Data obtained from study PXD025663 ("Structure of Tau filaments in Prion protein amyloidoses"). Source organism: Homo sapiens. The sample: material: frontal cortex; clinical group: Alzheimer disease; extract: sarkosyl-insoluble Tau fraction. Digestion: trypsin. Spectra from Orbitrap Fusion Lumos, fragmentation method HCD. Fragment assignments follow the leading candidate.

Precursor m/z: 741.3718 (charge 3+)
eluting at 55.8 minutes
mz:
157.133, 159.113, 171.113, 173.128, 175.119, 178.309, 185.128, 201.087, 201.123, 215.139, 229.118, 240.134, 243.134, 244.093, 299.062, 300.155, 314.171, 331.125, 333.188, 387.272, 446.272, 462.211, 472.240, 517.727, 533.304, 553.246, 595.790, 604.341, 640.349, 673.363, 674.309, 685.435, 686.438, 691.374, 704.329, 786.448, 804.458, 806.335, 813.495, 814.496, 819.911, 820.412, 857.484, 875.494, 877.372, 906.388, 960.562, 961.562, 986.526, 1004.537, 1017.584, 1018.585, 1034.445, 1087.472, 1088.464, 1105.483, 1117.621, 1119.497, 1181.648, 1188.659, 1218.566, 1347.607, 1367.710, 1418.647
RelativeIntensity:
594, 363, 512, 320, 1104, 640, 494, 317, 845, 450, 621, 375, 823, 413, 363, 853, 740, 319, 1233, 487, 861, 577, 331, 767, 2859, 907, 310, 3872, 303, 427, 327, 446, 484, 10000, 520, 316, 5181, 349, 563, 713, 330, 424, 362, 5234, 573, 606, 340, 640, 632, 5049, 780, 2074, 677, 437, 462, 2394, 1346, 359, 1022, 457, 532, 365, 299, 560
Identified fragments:
  175.119 y1 +R
  333.188 y3 +GT
  446.272 y4 +L
  533.304 y5 +S
  604.341 y6 +A
  691.374 y7 +S
  804.458 y8 +L
  875.494 y9 +A
  1004.537 y10 +E
  1117.621 y11 +L
  1188.659 y12 +A
  229.118 b2 +VE
  472.240 b4 +KD
  704.329 b6 +TM
  906.388 b8 +SD
  1034.445 b9 +Q
  517.727 b9^2
  1105.483 b10 +A
  553.246 b10^2
  1218.566 b11 +L
  1347.607 b12 +E
  674.309 b12^2
  1418.647 b13 +A
  673.363 y7-H2O
  786.448 y8-H2O
  857.484 y9-H2O
  986.526 y10-H2O
  1087.472 b10-H2O
  1088.464 b10-NH3
  201.123 a2
  157.133 internal AL-CO
  185.128 internal AL
  201.087 internal EA
  215.139 internal LE-CO
  243.134 internal LE
  244.093 internal DQ
  314.171 internal ALE
  331.125 internal SDQ
Top candidate: VEKDTMSDQALEALSASLGTR - almost certain, 99%
Formula: C91H156N26O36S | Share of listed intensity explained: 79% | Backbone bonds with an ion: 15 of 20 | Protein's organism: Homo sapiens | Precursor neutral mass: 2221.094 Da | Order taken from the database: V1-E2, K3-D4, T5-M6, S7-D8, G19-T20
Further peaks fit a co-eluting peptide: LGEYGFQNALIVR, 2+, precursor 740.40. Ions: b2 171.113, b3 300.155, y3 387.272, y6 685.435, y7 813.495, y8 960.562, y9 1017.584